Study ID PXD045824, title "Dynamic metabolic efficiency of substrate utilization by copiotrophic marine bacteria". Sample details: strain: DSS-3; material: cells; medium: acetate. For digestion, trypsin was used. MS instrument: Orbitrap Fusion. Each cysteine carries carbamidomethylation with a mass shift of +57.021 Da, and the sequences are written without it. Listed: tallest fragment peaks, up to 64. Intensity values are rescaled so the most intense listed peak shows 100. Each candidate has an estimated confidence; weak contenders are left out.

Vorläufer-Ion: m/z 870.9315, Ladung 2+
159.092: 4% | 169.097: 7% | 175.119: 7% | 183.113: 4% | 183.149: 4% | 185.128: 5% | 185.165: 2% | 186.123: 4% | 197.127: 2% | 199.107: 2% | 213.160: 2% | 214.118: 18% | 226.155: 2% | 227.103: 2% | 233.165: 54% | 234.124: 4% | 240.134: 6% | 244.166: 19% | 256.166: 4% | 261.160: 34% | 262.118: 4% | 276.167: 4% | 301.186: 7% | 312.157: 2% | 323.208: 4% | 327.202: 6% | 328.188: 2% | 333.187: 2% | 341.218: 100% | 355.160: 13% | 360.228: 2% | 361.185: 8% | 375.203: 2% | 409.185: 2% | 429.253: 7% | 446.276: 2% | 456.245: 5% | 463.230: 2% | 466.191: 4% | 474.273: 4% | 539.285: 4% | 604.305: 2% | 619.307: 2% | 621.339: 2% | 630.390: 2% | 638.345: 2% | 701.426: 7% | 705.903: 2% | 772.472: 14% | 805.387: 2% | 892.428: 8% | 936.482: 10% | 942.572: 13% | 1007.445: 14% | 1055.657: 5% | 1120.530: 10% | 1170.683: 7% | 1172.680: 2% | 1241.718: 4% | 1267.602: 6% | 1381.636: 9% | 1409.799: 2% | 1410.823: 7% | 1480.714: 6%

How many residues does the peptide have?
Number of residues: 14.

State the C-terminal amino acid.
K (lysine).

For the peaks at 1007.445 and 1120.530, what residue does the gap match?
The difference is 113.085, which corresponds to leucine or isoleucine (L/I), residue mass 113.084.

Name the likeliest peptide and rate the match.
FIVNFIDSWYDPPK
Estimated confidence: 99%
Competing matches: none found

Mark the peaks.
y3 341.22, a2 233.17, b2 261.16, y2 244.17, int VN 214.12, y8 1007.45, y9 1120.53, b8 936.48, y11 1381.64, int VNF 361.19, y12 1480.71, int IVN 327.20, y10 1267.60, y4 456.25, y3-H2O 323.21, int VN-CO 186.12, b4 474.27, int NF-CO 234.12, Imm-W 159.09, int NF 262.12, b3 360.23, y2-H2O 226.16, b5 621.34, int IV 213.16, a4 446.28, y5 619.31, int IV-CO 185.17, y6 805.39, int NFI 375.20
Likely also present: ISEPAADLAVAAALLSAR (2+, m/z 869.98): y1 175.12, y3 333.19, y6 630.39, y7 701.43, y8 772.47, y10 942.57, y11 1055.66, y12 1170.68, y13 1241.72